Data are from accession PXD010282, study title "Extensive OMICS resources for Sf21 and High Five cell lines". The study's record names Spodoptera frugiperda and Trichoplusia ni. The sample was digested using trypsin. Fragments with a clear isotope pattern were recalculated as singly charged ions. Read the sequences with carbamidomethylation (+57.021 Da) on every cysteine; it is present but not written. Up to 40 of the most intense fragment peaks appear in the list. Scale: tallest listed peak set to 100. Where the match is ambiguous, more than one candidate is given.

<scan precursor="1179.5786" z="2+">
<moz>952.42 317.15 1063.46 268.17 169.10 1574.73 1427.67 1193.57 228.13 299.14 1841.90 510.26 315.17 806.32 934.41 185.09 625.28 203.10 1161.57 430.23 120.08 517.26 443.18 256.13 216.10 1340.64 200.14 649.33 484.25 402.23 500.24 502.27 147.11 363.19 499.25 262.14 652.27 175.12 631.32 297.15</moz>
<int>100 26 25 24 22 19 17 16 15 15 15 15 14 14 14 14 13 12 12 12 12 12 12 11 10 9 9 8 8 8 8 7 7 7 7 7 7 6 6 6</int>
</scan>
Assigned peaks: y1 +K at 147.11, y2 +D at 262.14, y3 +T at 363.19, y4 +F at 510.26, y5 +D at 625.28, y8 +PTE at 952.42, y10 +LQ at 1193.57, y11 +F at 1340.64, y12 +S at 1427.67, y13 +F at 1574.73, y16 +PAV at 1841.90, b2 +TT at 203.10, b3 +N at 317.15, b4 +L at 430.23, b5 +S at 517.26, y8-18 at 934.41, y9-17 at 1063.46, b2-18 at 185.09, b3-18 at 299.14, b5-18 at 499.25, b5-17 at 500.24, a4 at 402.23, internal PA at 169.10, internal NL-28 at 200.14, internal TN at 216.10, internal NL at 228.13, internal SPA at 256.13, internal PAV at 268.17, internal NLS-18 at 297.15, internal NLS at 315.17, internal PTED at 443.18, internal PAVFS at 502.27, internal PAVFSF at 649.33, Imm-F at 120.08
Leading candidate: TTNLSPAVFSFLQPTEDFTDK (0.99)
Modifications: none
Calculated mass: 2357.1427 Da
Intensity explained: 91%
Residues the ladder does not order: P6-V8, L12-Q13, P14-E16